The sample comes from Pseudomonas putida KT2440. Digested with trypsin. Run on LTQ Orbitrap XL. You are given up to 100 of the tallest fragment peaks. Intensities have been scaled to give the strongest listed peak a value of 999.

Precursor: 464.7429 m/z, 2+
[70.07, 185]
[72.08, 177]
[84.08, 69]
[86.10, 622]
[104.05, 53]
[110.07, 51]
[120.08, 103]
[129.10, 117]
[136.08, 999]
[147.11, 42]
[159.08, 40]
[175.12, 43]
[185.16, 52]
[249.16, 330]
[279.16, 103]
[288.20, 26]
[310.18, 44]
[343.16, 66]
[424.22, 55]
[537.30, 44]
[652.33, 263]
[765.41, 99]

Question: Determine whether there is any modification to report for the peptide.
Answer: No modification to report.

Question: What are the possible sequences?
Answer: YLDINYK
How sure: 0.99

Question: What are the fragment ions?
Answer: 147.11 y1, 310.18 y2, 424.22 y3, 537.30 y4, 652.33 y5, 765.41 y6, 129.10 y1-H2O, 249.16 a2, 343.16 internal DIN, 84.08 imm(K-NH3), 86.10 imm(L/I), 136.08 imm(Y)